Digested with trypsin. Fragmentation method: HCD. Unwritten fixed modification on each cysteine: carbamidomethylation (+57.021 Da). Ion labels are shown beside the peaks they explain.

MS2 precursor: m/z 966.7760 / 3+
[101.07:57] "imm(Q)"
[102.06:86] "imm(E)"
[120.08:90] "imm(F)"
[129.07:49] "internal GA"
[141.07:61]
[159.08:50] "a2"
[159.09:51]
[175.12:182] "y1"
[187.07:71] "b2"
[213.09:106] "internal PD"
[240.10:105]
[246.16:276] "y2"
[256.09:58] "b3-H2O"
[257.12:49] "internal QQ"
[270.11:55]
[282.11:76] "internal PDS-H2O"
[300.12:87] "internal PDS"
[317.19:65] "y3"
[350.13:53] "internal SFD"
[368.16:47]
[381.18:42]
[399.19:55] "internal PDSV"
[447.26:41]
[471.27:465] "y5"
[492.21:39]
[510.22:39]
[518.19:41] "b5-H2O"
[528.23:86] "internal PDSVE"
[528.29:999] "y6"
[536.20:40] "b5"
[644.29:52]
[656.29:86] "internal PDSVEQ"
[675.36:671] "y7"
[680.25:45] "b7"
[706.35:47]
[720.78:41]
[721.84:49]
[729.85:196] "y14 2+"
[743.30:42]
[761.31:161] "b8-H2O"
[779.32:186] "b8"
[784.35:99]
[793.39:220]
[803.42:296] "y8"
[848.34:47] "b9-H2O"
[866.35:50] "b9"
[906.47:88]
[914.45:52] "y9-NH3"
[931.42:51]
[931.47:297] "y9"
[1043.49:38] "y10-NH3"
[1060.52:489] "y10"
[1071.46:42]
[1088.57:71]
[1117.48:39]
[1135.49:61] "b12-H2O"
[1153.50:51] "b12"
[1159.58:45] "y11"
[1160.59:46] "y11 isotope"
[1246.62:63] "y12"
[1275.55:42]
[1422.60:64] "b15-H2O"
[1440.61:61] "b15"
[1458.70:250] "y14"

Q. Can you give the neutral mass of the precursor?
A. Take the m/z, subtract 1.00728, multiply what remains by 3, and you get 2897.306 Da.

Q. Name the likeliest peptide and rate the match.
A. GESFDSGVSSSIGTEPDSVEQQFGPGAAR (confidence 99%)

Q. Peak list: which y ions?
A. y1, y2, y3, y5, y6, y7, y8, y9, y10, y11, y12 and y14.

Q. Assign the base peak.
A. The peak at m/z 528.29 is assigned to y6, which represents the last 6 residues (GPGAAR), charge 1+.

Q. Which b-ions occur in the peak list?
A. b2, b5, b7, b8, b9, b12 and b15.